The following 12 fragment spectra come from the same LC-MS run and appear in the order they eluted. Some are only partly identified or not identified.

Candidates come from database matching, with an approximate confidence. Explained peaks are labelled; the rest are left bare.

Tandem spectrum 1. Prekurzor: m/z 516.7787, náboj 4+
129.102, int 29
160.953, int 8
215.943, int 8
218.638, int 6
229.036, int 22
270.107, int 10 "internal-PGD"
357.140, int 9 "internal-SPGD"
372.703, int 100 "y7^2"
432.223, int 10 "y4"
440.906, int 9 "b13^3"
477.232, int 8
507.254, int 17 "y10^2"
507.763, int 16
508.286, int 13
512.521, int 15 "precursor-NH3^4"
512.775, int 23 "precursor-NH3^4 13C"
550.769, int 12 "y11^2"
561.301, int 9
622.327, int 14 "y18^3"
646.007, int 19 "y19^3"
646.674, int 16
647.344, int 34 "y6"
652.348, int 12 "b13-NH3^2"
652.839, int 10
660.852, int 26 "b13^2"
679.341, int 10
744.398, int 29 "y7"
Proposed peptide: KAANRTPPKSPGDPSKDRAA (confidence 0.90)
Precursor mass error: -0.7 ppm
Intensity explained: 69%
Taxon: Homo sapiens
Measured neutral mass: 2063.086 Da

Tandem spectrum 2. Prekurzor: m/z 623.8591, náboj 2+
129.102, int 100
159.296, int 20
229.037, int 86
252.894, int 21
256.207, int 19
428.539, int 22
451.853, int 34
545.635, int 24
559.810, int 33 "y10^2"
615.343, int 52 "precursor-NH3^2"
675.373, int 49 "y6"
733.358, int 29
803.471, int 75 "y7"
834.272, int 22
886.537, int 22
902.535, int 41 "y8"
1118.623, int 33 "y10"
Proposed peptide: KSEVKSLVNRS (confidence 0.90)
Precursor mass error: -0.4 ppm
Intensity explained: 41%
Taxon: Homo sapiens
Measured neutral mass: 1245.704 Da

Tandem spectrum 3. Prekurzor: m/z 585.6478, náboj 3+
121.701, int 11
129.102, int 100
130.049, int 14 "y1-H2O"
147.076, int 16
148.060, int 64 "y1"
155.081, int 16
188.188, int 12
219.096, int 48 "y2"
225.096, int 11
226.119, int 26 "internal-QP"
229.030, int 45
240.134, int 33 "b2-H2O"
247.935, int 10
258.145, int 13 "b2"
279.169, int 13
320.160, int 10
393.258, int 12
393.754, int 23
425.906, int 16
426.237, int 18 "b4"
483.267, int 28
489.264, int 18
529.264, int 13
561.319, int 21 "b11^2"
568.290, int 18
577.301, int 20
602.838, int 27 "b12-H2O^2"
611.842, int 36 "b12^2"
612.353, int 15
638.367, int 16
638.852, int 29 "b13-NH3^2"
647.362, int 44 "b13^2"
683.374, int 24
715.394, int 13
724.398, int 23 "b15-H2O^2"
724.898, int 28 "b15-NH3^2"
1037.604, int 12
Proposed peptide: KEPAKTQPAVATAATAAE (confidence 0.90)
Precursor mass error: +0.3 ppm
Intensity explained: 47%
Taxon: Homo sapiens
Measured neutral mass: 1753.922 Da

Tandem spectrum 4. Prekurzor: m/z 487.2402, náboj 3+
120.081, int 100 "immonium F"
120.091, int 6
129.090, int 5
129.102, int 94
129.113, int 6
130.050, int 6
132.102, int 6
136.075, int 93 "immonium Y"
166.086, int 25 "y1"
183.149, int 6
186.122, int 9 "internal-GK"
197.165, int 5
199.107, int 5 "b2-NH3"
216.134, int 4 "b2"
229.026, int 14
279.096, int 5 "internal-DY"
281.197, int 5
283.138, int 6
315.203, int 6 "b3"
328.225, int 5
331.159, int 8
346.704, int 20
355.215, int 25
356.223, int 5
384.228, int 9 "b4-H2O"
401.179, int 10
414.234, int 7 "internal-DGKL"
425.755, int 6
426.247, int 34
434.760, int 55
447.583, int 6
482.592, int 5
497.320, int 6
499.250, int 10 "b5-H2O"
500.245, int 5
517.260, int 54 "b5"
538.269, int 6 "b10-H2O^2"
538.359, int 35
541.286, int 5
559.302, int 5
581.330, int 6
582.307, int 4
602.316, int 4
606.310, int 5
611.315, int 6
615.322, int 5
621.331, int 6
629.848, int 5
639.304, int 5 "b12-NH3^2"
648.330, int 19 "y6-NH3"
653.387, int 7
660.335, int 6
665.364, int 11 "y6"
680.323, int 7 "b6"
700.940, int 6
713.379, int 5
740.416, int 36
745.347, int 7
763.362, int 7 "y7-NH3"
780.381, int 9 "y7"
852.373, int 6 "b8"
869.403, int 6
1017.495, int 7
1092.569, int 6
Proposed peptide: KSVSDYDGKLSNF (confidence 0.99)
Precursor mass error: -0.2 ppm
Intensity explained: 43%
Taxon: Homo sapiens
Measured neutral mass: 1458.699 Da

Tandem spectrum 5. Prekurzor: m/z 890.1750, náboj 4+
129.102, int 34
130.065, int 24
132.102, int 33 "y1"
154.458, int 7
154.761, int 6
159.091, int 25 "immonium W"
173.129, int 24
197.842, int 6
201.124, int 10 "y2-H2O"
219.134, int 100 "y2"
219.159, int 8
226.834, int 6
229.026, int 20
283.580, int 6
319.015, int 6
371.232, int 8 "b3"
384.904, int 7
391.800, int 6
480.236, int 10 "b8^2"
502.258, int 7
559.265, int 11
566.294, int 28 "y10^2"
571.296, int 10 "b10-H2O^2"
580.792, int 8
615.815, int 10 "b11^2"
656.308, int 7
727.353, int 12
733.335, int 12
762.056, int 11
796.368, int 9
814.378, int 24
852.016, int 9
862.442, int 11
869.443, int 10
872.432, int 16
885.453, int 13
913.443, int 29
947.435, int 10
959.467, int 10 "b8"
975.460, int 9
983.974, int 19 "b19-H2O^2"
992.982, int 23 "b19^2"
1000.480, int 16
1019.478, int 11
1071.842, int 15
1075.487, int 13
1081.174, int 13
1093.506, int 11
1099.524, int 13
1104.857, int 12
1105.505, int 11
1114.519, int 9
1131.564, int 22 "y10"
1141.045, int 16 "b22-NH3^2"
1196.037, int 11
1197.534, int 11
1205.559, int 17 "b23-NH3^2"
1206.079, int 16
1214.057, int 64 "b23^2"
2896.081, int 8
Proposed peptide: KLEEKSEDSIAGSGVEHSTPDTEPGKEESWVSI (confidence 0.60) or something else (confidence 0.40)
Measured neutral mass: 3556.671 Da

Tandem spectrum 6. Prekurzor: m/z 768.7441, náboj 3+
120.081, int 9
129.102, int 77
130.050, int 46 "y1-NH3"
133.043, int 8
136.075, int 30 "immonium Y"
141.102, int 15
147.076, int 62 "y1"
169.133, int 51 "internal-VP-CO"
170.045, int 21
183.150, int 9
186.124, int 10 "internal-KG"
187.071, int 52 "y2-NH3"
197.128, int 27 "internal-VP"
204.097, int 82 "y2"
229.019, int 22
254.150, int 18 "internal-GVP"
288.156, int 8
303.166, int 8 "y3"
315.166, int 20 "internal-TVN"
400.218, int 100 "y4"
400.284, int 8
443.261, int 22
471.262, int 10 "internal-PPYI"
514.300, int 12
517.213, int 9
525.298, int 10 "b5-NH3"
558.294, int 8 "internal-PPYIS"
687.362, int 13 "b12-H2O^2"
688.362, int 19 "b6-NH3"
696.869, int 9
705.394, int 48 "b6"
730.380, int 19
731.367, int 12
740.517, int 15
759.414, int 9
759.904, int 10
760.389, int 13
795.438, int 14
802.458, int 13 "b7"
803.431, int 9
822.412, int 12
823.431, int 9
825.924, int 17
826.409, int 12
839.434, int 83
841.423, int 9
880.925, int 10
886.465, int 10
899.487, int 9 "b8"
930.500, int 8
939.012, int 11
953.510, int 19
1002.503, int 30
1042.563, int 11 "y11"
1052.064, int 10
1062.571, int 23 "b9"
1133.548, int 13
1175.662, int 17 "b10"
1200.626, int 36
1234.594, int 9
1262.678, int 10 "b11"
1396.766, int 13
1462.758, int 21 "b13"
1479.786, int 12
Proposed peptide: KVTVNYPPYISEAKGTGVPVGQ (confidence 0.99)
Precursor mass error: -2.5 ppm
Intensity explained: 52%
Taxon: Homo sapiens
Measured neutral mass: 2303.210 Da

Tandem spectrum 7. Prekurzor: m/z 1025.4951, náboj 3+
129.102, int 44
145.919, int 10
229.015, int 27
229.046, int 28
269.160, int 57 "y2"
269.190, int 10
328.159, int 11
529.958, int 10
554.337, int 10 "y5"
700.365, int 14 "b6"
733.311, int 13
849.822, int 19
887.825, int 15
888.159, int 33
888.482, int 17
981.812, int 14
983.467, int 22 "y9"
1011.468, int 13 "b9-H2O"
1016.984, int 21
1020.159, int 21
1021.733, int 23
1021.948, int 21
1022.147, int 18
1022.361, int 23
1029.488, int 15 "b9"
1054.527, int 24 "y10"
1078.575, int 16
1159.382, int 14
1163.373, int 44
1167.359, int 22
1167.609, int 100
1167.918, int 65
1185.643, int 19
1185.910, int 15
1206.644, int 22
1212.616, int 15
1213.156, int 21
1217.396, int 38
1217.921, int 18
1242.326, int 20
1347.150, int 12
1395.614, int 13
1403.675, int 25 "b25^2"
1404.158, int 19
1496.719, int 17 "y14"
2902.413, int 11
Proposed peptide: KVDKNDEAEYIC(cam)IAENKAGEQDATIHL (confidence 0.90)
Precursor mass error: -0.9 ppm
Intensity explained: 19%
Taxon: Homo sapiens
Measured neutral mass: 3073.463 Da

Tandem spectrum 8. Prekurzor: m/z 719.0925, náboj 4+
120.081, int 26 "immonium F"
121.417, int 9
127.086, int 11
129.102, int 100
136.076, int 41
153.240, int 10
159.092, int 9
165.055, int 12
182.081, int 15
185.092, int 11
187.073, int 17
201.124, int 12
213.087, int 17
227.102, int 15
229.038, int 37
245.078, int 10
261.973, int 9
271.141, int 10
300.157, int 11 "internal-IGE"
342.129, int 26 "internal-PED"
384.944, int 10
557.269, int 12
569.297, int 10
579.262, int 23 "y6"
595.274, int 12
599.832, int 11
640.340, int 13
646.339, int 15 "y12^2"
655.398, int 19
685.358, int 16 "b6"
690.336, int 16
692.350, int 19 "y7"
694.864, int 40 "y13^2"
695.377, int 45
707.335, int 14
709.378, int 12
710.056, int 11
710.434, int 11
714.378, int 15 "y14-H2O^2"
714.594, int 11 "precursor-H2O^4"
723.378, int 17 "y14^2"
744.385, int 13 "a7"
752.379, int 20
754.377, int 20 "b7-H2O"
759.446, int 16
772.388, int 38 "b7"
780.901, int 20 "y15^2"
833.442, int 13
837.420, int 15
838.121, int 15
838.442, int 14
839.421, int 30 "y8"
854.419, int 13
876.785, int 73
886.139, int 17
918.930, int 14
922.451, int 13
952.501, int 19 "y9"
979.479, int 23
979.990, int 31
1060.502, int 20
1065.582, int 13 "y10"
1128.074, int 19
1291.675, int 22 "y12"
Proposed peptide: KIGEEQSPEDAEDGPPELLFIHGGHTA (confidence 0.90)
Precursor mass error: -3.7 ppm
Intensity explained: 31%
Taxon: Homo sapiens
Measured neutral mass: 2872.341 Da

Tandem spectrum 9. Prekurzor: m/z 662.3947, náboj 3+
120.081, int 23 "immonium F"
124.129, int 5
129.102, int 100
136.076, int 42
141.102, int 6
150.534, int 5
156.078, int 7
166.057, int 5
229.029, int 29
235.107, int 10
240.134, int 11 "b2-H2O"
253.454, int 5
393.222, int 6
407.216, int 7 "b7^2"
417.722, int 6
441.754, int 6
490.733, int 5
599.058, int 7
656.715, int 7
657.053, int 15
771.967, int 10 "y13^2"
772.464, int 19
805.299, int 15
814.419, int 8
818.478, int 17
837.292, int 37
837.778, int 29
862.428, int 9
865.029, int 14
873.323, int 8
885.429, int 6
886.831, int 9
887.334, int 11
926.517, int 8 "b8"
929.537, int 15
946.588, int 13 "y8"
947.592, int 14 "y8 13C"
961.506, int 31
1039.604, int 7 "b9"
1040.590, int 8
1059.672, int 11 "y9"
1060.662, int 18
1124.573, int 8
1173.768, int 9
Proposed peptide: KEGKPC(cam)IIIKLNRVLGF (confidence 0.90)
Precursor mass error: -1.7 ppm
Intensity explained: 16%
Taxon: Homo sapiens
Measured neutral mass: 1984.162 Da

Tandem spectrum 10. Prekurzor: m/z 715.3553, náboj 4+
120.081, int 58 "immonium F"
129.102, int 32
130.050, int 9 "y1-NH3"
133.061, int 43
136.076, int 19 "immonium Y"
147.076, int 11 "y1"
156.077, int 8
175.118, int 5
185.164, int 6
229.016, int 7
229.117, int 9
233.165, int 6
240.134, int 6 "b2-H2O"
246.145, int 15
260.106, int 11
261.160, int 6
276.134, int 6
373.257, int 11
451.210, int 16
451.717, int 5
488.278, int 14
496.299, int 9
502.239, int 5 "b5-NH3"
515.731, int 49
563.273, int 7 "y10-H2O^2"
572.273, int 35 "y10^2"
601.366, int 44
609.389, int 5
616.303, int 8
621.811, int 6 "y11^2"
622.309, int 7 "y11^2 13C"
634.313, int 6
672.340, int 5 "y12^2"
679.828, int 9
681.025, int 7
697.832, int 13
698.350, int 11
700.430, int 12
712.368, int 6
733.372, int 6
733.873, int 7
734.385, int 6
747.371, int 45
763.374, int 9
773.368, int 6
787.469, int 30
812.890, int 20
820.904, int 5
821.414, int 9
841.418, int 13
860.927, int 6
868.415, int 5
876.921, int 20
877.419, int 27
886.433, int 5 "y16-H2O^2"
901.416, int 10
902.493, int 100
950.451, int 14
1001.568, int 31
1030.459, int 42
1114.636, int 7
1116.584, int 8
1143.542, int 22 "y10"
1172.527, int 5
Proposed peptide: KEFGGGHIKDELFGTVKDDLSFAGYQ (confidence 0.60) or something else (confidence 0.40)
Measured neutral mass: 2857.392 Da

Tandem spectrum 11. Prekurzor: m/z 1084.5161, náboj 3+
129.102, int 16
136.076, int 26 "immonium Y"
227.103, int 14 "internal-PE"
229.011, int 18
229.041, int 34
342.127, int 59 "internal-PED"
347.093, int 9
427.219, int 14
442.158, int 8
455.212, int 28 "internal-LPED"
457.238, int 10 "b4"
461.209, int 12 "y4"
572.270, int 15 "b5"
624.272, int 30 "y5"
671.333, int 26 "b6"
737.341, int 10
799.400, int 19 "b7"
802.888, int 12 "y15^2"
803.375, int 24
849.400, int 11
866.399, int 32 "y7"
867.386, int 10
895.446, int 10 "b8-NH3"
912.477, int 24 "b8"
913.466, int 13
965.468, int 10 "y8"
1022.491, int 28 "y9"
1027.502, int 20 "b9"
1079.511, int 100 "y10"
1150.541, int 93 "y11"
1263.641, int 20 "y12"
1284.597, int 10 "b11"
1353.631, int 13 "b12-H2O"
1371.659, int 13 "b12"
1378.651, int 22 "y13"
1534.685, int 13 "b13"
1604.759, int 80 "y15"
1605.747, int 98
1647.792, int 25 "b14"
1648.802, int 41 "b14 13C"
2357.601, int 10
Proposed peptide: KNDVDVQIDQESYLPEDIAGGVEIYNGDR (confidence 0.99)
Precursor mass error: -0.0 ppm
Intensity explained: 75%
Taxon: Homo sapiens
Measured neutral mass: 3250.526 Da

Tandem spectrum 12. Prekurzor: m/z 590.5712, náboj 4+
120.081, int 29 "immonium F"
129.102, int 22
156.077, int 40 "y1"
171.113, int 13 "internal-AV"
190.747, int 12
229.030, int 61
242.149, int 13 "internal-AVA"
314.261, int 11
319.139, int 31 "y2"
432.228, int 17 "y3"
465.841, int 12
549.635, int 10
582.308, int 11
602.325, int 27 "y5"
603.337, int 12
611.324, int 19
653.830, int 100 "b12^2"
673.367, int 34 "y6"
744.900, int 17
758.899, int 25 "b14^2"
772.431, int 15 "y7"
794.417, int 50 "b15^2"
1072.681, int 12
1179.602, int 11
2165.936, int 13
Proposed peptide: KRSITFLC(cam)GDAGPLAVAAVLYH (confidence 0.90)
Precursor mass error: +1.6 ppm
Intensity explained: 64%
Taxon: Homo sapiens
Measured neutral mass: 2358.256 Da

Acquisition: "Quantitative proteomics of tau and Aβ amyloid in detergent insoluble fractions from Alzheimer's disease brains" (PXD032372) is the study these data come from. The sample material stems from Homo sapiens. Recorded for this sample: material: frontal cortex; clinical group: Alzheimer's disease. The proteins had been digested by Lys-N. MS2 spectra: HCD, acquired on Orbitrap Eclipse.